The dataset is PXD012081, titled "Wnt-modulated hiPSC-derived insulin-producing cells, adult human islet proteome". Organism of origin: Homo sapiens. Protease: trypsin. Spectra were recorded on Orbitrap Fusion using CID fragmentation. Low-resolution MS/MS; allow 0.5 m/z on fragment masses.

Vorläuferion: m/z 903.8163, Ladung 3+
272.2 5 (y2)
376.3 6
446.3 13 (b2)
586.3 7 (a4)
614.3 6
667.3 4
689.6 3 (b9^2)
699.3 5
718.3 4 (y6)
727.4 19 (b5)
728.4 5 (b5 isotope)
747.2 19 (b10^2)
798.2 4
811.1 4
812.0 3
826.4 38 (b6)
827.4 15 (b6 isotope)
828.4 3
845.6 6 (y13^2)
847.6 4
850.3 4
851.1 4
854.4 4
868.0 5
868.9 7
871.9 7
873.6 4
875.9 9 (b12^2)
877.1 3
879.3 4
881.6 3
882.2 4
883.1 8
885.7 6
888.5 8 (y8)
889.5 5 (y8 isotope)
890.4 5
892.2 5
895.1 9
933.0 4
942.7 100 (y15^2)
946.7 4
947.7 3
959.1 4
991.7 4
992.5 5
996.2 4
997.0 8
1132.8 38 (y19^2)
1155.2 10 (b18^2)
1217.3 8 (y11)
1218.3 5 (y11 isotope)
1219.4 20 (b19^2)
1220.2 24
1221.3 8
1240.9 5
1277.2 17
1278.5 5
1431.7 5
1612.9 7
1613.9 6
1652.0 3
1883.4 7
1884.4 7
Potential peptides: {"[+229.1629]-SEPALVPPK[+229.1629]DEEAAVSTEEPR": "high, 99%"}
Molecular formula: C112[13C]8H195N27[15N]2O41
Error: -0.1 ppm
Bonds covered: 11 of 20
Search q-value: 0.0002
Protein: Protein prenyltransferase alpha subunit repeat-containing protein 1 (PTAR1, Q7Z6K3)
Taxon: Homo sapiens
Measured neutral mass: 2708.427 Da
Residues the ladder does not order: S1-E2, P3-L5, A14-V15, S16-E18, P20-R21